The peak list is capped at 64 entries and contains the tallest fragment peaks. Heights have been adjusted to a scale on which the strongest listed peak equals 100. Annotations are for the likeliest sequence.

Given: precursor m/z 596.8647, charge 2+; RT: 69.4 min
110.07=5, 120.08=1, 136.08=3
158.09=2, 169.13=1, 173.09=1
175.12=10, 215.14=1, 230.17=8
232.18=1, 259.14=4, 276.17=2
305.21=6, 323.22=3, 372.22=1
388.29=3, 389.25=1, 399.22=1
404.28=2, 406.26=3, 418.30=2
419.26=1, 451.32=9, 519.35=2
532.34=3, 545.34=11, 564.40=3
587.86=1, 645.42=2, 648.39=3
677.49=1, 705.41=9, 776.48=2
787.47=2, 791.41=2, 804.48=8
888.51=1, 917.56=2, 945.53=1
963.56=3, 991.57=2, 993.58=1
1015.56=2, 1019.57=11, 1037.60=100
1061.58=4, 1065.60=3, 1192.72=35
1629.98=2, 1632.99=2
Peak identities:
m/z 158.09: y1-NH3
m/z 175.12: y1
m/z 259.14: y2-NH3
m/z 276.17: y2
m/z 305.21: tag ion
m/z 372.22: y3-NH3
m/z 389.25: y3
m/z 399.22: internal-LEGV
m/z 406.26: b1
m/z 519.35: b2
m/z 545.34: y5
m/z 587.86: parent-H2O++
m/z 648.39: b3
m/z 705.41: b4
m/z 776.48: a5
m/z 787.47: y7
m/z 804.48: b5
m/z 917.56: b6
m/z 1192.72: parent
Putative IDs:
- [TMTpro]-TLEGVITR, 99%
Mods: a TMTpro tag on the N-terminus
Elemental formula: C46[13C]7H94N12[15N]2O16
Theoretical neutral mass: 1191.7148 Da
Mass error: +0.1 ppm
Explained intensity: 36%
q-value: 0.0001
Protein match: DNA repair protein RAD50 (Rad50, P70388)
Species: Mus musculus
Residues the ladder does not order: none

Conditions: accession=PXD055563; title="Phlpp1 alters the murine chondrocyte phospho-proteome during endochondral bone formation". This one is from Mus musculus. The sample: material: chondrocytes; extract: total protein (unenriched); fraction: 04. Digestion: trypsin. The instrument was Orbitrap Fusion Lumos.